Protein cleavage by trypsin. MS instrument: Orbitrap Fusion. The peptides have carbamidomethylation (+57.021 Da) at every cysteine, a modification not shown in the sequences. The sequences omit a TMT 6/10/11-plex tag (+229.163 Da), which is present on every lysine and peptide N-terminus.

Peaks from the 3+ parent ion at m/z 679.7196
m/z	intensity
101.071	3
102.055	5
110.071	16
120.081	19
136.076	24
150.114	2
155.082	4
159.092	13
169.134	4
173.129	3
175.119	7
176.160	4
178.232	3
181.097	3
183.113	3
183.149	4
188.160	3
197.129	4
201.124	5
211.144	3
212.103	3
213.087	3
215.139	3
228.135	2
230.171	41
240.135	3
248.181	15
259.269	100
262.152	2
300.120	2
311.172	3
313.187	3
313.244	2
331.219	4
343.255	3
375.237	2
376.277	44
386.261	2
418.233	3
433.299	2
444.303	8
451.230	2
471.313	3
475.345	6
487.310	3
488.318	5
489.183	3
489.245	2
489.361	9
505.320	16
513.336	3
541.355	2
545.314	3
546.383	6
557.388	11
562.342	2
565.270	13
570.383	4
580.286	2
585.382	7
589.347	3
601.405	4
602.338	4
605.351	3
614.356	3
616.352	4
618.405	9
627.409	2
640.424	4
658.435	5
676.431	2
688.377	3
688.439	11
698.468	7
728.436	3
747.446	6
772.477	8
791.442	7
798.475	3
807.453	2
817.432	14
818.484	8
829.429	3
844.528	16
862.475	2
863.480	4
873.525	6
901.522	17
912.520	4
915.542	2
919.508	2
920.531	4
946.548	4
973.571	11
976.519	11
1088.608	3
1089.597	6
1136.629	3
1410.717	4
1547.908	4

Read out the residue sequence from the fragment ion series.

At charge 3+, a precursor m/z of 679.7196 gives a neutral mass of 2036.137 Da.

y series | from C-terminus | start H2O + H+ (19.018):
y1 175.119: +156.101 = R
y2 262.152: +87.033 = S
y3 375.237: +113.085 = L/I
y4 488.318: +113.081 = L/I
y5 601.405: +113.087 = L/I
y6 688.439: +87.034 = S
y(n) 844.528: +156.089 = a gap that fits R, or G + V (order open)
y(n) 973.571: +129.043 = E
y(n) 1136.629: +163.058 = Y
The whole peptide (MH+) lies 900.52 above the last y ion, matching a gap, left open

From the N-terminus, the b series, with one proton (1.007) as its origin:
b1 331.219: +330.212 = T with the terminal +229.16
b2 444.303: +113.084 = L/I
b3 557.388: +113.085 = L/I
b4 658.435: +101.047 = T
b5 772.477: +114.042 = N
b6 901.522: +129.045 = E

From these steps alone: TLLTNEYE(156.089 Da)SLLLSR. L stands for leucine or isoleucine, which have the same mass.

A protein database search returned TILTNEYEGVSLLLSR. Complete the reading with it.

156.089 = GV (calculated 156.090)
Peptide mass: 2036.136 Da (calculated).

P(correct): 99%
Annotated peaks:
imm(E): 102.055
imm(Y): 136.076
y1: 175.119
tag ion: 230.171
y2: 262.152
b1: 331.219
y3: 375.237
b2: 444.303
y4: 488.318
b3: 557.388
y5: 601.405
b4-H2O: 640.424
b4: 658.435
y6: 688.439
b5: 772.477
y8: 844.528
a6: 873.525
b6: 901.522
y9: 973.571
y10: 1136.629
Probably mixed in: GMM[+15.9949]LIANIQAELEK (3+), giving y1 376.277, b2 418.233, y2 505.320, b3 565.270, y3 618.405, y4 747.446, b5 791.442, y5 818.484, b6 862.475, y6 946.548, b7 976.519, b8 1089.597